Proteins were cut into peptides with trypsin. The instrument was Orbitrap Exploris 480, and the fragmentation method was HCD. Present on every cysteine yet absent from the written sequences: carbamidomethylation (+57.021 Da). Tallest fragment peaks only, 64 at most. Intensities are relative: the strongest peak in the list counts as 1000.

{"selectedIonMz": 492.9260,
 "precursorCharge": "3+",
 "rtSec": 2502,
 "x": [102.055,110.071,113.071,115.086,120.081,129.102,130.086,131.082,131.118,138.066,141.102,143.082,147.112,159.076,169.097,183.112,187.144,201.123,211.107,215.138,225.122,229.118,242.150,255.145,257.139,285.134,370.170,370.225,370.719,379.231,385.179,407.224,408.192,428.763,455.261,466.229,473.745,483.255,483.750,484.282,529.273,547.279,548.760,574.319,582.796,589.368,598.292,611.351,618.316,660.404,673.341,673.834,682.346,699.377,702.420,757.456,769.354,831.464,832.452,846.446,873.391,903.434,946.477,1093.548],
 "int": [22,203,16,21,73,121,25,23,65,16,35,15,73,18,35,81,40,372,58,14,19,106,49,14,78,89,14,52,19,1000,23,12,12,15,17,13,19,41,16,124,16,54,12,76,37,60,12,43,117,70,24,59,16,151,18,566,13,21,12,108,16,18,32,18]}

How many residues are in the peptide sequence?
The peptide has 13 residues.

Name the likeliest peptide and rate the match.
LQAAFDEKPQTTK, confident, 99%

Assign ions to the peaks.
102.06	Imm-E
120.08	Imm-F
129.10	y1-H2O
130.09	y1-NH3
147.11	y1
225.12	b2-NH3
242.15	b2
407.22	y7-H2O²⁺
473.75	y8²⁺
547.28	y9²⁺
574.32	y5
582.80	y10²⁺
618.32	y11²⁺
673.34	y12-H2O²⁺
673.83	y12-NH3²⁺
682.35	y12²⁺
702.42	y6
831.46	y7
946.48	y8
1093.55	y9

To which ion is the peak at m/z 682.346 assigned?
The ion at m/z 682.346 is y12²⁺, corresponding to the last 12 residues (QAAFDEKPQTTK), charge 2+.

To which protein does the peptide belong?
Tetratricopeptide repeat protein (EAJ06_02155, A0A4Q5HHU7, Bacteroides intestinalis), residues 366 to 378 (shared; other genes: 4).

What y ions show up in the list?
y1, y5, y6, y7, y8, y9, y10, y11 and y12.